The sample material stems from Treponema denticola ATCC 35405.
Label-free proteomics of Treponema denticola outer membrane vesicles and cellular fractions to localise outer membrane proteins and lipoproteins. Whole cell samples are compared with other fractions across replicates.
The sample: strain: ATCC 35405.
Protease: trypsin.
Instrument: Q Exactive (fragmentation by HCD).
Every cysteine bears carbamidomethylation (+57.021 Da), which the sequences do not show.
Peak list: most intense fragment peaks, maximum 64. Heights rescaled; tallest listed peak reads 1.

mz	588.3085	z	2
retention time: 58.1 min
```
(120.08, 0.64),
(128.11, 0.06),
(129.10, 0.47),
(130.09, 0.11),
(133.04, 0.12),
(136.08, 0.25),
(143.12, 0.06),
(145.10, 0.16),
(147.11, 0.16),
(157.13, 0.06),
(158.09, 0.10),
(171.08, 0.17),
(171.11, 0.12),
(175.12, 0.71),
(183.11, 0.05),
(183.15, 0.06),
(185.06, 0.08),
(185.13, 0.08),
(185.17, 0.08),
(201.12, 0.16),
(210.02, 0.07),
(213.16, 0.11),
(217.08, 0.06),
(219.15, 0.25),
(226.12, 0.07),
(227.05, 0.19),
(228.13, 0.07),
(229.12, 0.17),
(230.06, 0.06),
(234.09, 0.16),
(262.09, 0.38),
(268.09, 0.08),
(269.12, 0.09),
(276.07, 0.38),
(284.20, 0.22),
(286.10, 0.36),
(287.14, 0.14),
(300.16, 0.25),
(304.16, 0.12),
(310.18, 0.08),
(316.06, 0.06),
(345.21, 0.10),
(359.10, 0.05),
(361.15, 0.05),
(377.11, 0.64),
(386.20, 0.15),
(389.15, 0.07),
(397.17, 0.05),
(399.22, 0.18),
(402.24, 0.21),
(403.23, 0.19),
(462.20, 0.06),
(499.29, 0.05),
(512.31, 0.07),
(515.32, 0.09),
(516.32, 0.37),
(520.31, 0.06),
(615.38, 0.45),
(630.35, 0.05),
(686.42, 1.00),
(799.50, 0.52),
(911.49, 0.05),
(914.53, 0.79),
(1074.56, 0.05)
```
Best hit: TCDIAVIVER, secure
Mods: only the fixed ones
Elemental formula: C49H86N14O17S
Mass error: +0.7 ppm
Intensity explained: 64%
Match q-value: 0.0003
Organism: Treponema denticola
Precursor neutral mass: 1174.602 Da
Explained peaks:
- 133.04: C(cam) immonium
- 143.12: internal AV-CO
- 157.13: internal IA-CO
- 158.09: y1-NH3
- 171.11: internal AV
- 175.12: y1
- 185.13: internal IA
- 185.17: internal VI-CO
- 201.12: internal DI-CO
- 213.16: internal VI
- 229.12: internal DI
- 234.09: a2
- 262.09: b2
- 276.07: internal CD
- 284.20: internal IAV
- 287.14: y2-NH3
- 300.16: internal DIA
- 304.16: y2
- 359.10: b3-H2O
- 377.11: b3
- 386.20: y3-NH3
- 389.15: internal CDI
- 399.22: internal DIAV
- 403.23: y3
- 499.29: y4-NH3
- 516.32: y4
- 615.38: y5
- 686.42: y6
- 799.50: y7
- 914.53: y8
- 1074.56: y9